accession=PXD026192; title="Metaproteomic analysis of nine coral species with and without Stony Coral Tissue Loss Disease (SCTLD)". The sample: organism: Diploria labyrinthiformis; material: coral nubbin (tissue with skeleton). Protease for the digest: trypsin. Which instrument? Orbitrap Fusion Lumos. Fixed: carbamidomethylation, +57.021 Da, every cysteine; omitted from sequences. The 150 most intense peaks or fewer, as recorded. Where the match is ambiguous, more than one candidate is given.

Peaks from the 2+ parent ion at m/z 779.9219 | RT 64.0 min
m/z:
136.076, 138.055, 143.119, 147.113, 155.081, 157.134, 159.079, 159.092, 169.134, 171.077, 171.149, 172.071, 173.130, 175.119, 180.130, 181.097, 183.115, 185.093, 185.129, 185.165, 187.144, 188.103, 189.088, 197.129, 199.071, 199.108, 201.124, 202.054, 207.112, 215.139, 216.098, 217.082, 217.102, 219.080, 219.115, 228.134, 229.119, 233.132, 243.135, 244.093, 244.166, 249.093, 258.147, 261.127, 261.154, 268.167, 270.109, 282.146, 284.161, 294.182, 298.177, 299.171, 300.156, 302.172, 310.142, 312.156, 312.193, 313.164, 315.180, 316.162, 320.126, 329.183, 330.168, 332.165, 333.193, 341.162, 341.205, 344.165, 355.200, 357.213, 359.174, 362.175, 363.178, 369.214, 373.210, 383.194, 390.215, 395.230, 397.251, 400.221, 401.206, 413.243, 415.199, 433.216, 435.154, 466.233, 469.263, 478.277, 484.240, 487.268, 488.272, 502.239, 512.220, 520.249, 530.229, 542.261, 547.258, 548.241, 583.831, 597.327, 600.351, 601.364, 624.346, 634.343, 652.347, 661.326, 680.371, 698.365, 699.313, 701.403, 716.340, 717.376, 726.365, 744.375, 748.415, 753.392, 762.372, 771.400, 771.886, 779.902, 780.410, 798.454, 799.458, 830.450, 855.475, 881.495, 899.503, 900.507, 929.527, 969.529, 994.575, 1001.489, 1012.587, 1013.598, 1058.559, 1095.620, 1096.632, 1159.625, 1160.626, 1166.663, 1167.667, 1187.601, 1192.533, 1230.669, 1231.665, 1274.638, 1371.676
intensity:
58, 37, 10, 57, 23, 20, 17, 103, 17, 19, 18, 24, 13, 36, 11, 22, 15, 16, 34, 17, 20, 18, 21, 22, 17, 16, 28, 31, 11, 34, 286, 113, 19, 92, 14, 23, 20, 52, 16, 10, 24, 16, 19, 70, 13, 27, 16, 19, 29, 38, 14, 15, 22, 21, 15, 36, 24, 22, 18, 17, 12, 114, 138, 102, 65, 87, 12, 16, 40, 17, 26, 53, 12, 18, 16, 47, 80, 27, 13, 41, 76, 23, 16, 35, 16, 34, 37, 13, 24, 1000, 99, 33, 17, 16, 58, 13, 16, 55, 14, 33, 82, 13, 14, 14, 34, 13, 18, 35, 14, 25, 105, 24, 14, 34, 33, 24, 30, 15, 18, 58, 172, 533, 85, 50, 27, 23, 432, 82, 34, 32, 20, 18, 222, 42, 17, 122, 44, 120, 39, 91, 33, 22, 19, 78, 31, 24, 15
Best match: TNLAM[Oxidation]ITPTLPGWK (very strong)
Modified residues: oxidation on M5
Calculated mass: 1557.8225 Da
Error: +4.3 ppm
Intensity explained: 68%
Precursor neutral mass: 1557.829 Da
Stretches of unproven order: T1-N2
What each peak is: [(147.113, "y1"), (155.081, "int. PG"), (157.134, "int. LA-CO"), (159.092, "immonium W"), (181.097, "int. TP-H2O"), (185.129, "int. LA"), (187.144, "int. IT-CO"), (188.103, "a2"), (197.129, "int. IT-H2O"), (199.071, "b2-NH3"), (199.108, "int. TP"), (215.139, "int. IT"), (216.098, "b2"), (217.102, "b2 isotope"), (219.080, "int. AM[Oxidation]"), (228.134, "int. NL"), (233.132, "int. M[Oxidation]I-CO"), (261.127, "int. M[Oxidation]I"), (268.167, "int. LPG"), (282.146, "int. TPT-H2O"), (294.182, "int. ITP-H2O"), (299.171, "int. NLA"), (300.156, "int. TPT"), (312.156, "b3-NH3"), (312.193, "int. ITP"), (315.180, "y2-H2O"), (329.183, "b3"), (332.165, "int. LAM[Oxidation]"), (333.193, "y2"), (341.162, "int. PGW"), (344.165, "int. M[Oxidation]IT-H2O"), (362.175, "int. M[Oxidation]IT"), (363.178, "int. M[Oxidation]IT isotope"), (369.214, "int. TLPG"), (383.194, "b4-NH3"), (390.215, "y3"), (400.221, "b4"), (413.243, "int. ITPT"), (433.216, "int. AM[Oxidation]IT"), (487.268, "y4"), (488.272, "y4 isotope"), (530.229, "b5-NH3"), (547.258, "b5"), (600.351, "y5"), (652.347, "int. PTLPGW"), (701.403, "y6"), (798.454, "y7"), (799.458, "y7 isotope"), (881.495, "y8-H2O"), (899.503, "y8"), (900.507, "y8 isotope"), (994.575, "y9-H2O"), (1012.587, "y9"), (1013.598, "y9 isotope"), (1095.620, "y10-CH4SO"), (1096.632, "y10-CH4SO isotope"), (1159.625, "y10"), (1160.626, "y10 isotope"), (1166.663, "y11-CH4SO"), (1167.667, "y11-CH4SO isotope"), (1230.669, "y11"), (1231.665, "y11 isotope")]